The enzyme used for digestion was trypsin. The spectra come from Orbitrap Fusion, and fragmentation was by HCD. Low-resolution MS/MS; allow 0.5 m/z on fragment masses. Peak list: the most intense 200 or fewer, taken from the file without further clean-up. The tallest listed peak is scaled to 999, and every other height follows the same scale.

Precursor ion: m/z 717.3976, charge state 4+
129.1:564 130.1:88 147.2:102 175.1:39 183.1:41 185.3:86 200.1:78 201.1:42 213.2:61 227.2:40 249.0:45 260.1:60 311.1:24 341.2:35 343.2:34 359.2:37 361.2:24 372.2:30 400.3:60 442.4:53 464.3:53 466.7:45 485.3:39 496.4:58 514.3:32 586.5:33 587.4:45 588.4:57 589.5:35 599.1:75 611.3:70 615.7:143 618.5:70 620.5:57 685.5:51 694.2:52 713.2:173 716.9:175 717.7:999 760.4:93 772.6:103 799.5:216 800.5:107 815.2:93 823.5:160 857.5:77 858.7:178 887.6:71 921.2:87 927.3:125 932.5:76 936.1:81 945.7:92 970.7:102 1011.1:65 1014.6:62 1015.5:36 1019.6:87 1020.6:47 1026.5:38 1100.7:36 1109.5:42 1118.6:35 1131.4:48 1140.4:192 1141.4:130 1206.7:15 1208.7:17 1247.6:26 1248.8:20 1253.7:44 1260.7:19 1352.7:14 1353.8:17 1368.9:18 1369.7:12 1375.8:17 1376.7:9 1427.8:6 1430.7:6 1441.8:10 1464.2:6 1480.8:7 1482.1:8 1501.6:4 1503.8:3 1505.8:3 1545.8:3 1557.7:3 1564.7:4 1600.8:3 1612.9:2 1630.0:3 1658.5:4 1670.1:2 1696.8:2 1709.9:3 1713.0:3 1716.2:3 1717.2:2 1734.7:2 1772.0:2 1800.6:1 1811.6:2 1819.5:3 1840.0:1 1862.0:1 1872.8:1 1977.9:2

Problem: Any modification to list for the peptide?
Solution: No, there is none to report.

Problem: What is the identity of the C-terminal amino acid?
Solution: Lysine, i.e. K.

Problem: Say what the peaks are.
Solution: y1 = 147.2, y7 = 799.5, y7^2+ = 400.3, y8^2+ = 464.3, y11^2+ = 599.1, y13 = 1368.9, y15^2+ = 815.2, y16^2+ = 858.7, y17^3+ = 618.5, y21^2+ = 1140.4, y21^3+ = 760.4, b6 = 588.4, b7^2+ = 343.2, b10 = 1014.6, b18^2+ = 921.2, b19^2+ = 970.7, y1-H2O = 129.1, y3-NH3 = 372.2, y4-NH3 = 485.3, y21-H2O^2+ = 1131.4, b2-NH3 = 213.2, b9-H2O^2+ = 442.4, y17^2+ or y8 = 927.3, precursor-H2O^4+ = 713.2, y7 13C = 800.5, b10 13C = 1015.5, y13 13C = 1369.7

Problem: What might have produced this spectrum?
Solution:
- KTGTTVPESIHSFIGDGLVKPEALNKK (prob. 0.99)

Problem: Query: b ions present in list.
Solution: b6, b7, b10, b18 and b19.

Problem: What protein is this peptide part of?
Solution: Serine/threonine-protein kinase mTOR (MTOR, P42345), residues 2470 to 2496.

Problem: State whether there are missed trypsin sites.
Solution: Total missed: 2 (after K1 and K26).

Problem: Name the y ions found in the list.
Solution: y1, y7, y8, y11, y13, y15, y16, y17 and y21.